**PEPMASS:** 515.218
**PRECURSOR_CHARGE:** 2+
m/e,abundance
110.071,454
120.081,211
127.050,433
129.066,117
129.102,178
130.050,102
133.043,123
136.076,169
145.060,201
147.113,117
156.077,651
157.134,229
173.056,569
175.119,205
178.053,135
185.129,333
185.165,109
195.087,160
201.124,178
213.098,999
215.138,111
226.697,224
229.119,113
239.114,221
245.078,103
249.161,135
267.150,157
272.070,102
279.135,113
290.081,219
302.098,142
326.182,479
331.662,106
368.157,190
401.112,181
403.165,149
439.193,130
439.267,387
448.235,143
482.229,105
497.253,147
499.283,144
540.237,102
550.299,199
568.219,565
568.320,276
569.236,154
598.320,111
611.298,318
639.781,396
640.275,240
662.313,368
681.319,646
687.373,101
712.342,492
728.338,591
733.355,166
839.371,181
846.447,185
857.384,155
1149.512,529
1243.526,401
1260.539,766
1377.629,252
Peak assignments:
y1: 156.077
y2: 213.098
y3: 326.182
y4: 439.267
y6: 728.338
y7: 857.384
b2: 173.056
b3: 302.098
y2-H2O: 195.087
y5-H2O: 550.299
y7-H2O: 839.371
a2: 145.060
int C[Carbamidomethyl]EL: 403.165
Imm-H: 110.071
Imm-C(cam): 133.043
Possible peptides:
* GDEC[Carbamidomethyl]ELLGH 99%
Elemental formula: C41H64N12O17S; Monoisotopic mass: 1028.4233 Da; Bond coverage: 6 of 8; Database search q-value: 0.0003; From protein: Elongation factor Tu, mitochondrial (TUFM, P49411); Residues: 290-298; Species: Homo sapiens; Precursor neutral mass: 1028.421 Da; Stretches of unproven order: G1-D2, C4-E5

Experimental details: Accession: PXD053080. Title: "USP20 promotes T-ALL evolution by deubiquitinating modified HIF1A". Sample from Homo sapiens. Enzyme used for proteolysis: trypsin. The instrument used was Orbitrap Exploris 480. Fragment peaks have been charge-reduced to 1+ wherever their charge could be determined.